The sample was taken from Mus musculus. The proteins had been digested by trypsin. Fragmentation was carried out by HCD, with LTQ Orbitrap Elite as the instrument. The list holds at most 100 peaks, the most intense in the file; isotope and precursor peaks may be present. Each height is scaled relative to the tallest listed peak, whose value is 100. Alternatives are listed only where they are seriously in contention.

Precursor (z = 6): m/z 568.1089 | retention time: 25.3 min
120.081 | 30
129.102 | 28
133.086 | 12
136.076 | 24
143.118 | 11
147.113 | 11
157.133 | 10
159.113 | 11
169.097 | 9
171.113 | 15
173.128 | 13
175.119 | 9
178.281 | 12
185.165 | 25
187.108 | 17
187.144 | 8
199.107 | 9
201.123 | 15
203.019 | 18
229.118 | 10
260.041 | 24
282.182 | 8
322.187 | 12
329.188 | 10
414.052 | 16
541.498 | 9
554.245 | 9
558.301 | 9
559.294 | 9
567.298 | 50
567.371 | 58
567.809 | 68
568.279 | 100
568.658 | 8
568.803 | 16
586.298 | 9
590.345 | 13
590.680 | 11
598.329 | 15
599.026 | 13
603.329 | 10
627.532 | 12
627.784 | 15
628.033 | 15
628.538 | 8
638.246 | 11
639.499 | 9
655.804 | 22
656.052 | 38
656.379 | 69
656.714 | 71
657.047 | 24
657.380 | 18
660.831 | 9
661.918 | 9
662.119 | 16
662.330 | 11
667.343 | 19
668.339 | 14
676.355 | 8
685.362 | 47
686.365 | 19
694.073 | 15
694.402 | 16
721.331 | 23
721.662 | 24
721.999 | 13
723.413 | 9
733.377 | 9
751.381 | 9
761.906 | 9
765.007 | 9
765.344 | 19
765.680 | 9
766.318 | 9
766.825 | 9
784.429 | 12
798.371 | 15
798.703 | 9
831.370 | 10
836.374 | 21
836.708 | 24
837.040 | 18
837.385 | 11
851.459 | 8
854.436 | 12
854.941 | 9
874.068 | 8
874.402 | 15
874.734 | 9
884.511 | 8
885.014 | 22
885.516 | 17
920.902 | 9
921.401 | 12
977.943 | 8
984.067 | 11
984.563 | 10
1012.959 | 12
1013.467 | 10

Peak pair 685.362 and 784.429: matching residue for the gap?
The distance between the peaks is 99.067, which fits the residue mass of valine (V), 99.068.

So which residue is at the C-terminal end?
Lysine, i.e. K.

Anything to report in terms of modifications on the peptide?
Yes, this peptide has carbamidomethylation on C26.

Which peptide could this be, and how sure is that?
VIRNDSVLDVMHAIYQQNKEHFQDEC(cam)SK
Confidence: confident

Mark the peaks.
| m/z | ion |
|---|---|
| 147.113 | y1 |
| 638.246 | y5 |
| 920.902 | y14^2 |
| 1012.959 | y16^2 |
| 721.331 | y17^3 |
| 765.007 | y18^3 |
| 836.374 | y20^3 |
| 874.068 | y21^3 |
| 598.329 | b5 |
| 685.362 | b6 |
| 784.429 | b7 |
| 129.102 | y1-H2O |
| 766.825 | y12-NH3^2 |
| 667.343 | b6-H2O |
| 185.165 | a2 |
| 322.187 | internal-HAI |
| 120.081 | imm. F |
| 136.076 | imm. Y |
| 686.365 | b6+i |
| 721.662 | y17^3+i |
| 721.999 | y17^3+2i |
| 765.344 | y18^3+i |
| 765.680 | y18^3+2i |
| 836.708 | y20^3+i |
| 837.040 | y20^3+2i |
| 874.402 | y21^3+i |
| 874.734 | y21^3+2i |
| 921.401 | y14^2+i |
| 1013.467 | y16^2+i |